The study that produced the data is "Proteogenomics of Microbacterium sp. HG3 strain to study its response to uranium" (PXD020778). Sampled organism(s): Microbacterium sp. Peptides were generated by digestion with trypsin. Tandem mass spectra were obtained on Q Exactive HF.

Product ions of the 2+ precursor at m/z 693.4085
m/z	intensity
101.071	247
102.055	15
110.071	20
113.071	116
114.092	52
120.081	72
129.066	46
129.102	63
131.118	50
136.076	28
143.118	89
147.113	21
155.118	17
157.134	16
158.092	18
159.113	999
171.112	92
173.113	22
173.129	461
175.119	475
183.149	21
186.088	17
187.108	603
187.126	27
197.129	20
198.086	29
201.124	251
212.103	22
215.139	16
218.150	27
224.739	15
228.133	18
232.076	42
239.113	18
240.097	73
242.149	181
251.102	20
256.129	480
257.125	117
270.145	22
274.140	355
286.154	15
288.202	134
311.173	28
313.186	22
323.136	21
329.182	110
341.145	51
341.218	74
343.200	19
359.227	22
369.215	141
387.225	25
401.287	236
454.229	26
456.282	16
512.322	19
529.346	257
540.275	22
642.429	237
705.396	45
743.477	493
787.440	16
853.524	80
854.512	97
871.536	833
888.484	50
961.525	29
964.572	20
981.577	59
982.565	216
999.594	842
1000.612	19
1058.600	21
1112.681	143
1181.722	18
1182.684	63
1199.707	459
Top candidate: SVSLQQTLQLIR
Estimated probability: 99%
Calculated monoisotopic mass: 1384.8038 Da; Error: -1.0 ppm; Bonds covered: 10 of 11; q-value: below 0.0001; Observed mass: 1384.802 Da; Order not fixed by the main ion series: S1-V2
Ion assignments: imm Q = 101.07 | y1-NH3 = 158.09 | a2 = 159.11 | int SL-CO = 173.13 | y1 = 175.12 | b2 = 187.11 | int TL-H2O = 197.13 | int SL = 201.12 | int TL = 215.14 | int LQ = 242.15 | b3-H2O = 256.13 | int QQ = 257.13 | b3 = 274.14 | y2 = 288.20 | int SLQ-H2O = 311.17 | int SLQ = 329.18 | int QTL = 343.20 | a4 = 359.23 | b4-H2O = 369.22 | b4 = 387.23 | y3 = 401.29 | int TLQL = 456.28 | y4-NH3 = 512.32 | y4 = 529.35 | y5 = 642.43 | y6 = 743.48 | y7-H2O = 853.52 | y7-NH3 = 854.51 | y7 = 871.54 | y8-H2O = 981.58 | y8-NH3 = 982.57 | y8 = 999.59 | y9 = 1112.68 | y10-NH3 = 1182.68 | y10 = 1199.71